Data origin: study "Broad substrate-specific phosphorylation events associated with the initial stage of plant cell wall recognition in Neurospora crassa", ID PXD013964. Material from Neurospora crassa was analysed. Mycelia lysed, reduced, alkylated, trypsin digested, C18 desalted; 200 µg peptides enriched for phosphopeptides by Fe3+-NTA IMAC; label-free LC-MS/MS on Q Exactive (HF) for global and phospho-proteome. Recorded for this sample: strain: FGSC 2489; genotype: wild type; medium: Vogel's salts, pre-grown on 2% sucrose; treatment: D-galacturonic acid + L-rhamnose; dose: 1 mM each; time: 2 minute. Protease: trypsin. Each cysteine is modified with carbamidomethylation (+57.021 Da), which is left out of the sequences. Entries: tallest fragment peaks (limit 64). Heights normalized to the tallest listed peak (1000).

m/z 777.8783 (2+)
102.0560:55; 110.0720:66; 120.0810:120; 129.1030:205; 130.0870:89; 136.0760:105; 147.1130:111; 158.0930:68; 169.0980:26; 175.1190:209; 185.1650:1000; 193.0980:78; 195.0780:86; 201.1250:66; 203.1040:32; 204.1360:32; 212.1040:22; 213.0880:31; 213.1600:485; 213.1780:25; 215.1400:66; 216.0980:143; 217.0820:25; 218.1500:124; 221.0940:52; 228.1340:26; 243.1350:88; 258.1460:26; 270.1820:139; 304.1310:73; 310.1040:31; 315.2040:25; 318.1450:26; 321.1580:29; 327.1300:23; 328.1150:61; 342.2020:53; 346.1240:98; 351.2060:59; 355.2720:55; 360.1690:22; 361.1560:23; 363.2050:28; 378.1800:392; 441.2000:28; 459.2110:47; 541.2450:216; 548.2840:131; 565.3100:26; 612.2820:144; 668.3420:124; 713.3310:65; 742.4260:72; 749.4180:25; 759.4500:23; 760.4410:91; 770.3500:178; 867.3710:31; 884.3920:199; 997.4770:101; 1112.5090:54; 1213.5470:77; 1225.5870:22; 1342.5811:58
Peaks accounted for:
102.0560 immonium E
129.1030 y1-H2O
130.0870 y1-NH3
136.0760 immonium Y
147.1130 y1
185.1650 a2
201.1250 y2-NH3
213.1600 b2
215.1400 int(IE-CO)
217.0820 int(TD)
218.1500 y2
228.1340 int(LN)
243.1350 int(IE)
328.1150 int(ETD-H2O)
342.2020 b3
346.1240 int(ETD)
360.1690 y3-H2O
361.1560 y3-NH3
378.1800 y3
459.2110 int(IETD)
541.2450 y4
612.2820 y5
713.3310 y6
770.3500 y7
867.3710 y8-NH3
884.3920 y8
997.4770 y9
1112.5090 y10
1213.5470 y11
Possible peptides:
- VIETDLNGTAYCAK | near certain, 99%
Modifications: only the fixed ones
Molecular formula: C66H107N17O24S
Calculated monoisotopic mass: 1553.7396 Da
Precursor mass error: +1.6 ppm
Intensity explained: 67%
Bond coverage: 12 of 13
Taxon: Neurospora crassa
Precursor neutral mass: 1553.742 Da
Order taken from the database: V1-I2